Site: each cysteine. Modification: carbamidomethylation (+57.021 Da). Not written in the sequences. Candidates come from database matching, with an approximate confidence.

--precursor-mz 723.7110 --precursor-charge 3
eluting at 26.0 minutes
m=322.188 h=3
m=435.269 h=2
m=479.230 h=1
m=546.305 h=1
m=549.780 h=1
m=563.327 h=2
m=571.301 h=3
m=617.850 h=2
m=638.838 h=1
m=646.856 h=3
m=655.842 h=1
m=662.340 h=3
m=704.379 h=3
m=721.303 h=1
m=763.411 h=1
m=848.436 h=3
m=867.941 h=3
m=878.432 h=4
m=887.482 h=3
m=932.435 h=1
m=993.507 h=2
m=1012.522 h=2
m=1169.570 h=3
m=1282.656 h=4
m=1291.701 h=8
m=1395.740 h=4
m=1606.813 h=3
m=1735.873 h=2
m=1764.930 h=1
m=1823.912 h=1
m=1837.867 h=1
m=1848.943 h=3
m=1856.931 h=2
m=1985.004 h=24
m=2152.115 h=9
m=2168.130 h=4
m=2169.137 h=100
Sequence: AIHIQAEN[Deamidated]GPHLLVEAEQAK
Assignment confidence: very high
Also possible: none close
PTMs: deamidation on N8 | Intensity explained: 79% | Cleavages seen: 11 of 19 | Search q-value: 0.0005 | Organism: Homo sapiens | Measured neutral mass: 2168.111 Da | Order taken from the database: A1-I2, A6-E7, P10-H11, V14-E17, Q18-K20
What each peak is: 322.188: b_3; 435.269: b_4; 546.305: b_5-17; 563.327: b_5; 617.850: y_11^2; 662.340: y_18^3; 763.411: b_7; 867.941: y_16^2; 878.432: b_8; 887.482: y_8; 1169.570: b_11; 1282.656: b_12; 1291.701: y_12; 1395.740: b_13; 1606.813: y_15; 1823.912: b_17; 1985.004: y_18; 2169.137: parent

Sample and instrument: The sample is from Homo sapiens. The protease used was trypsin. The mass spectrometer used for acquisition was maXis.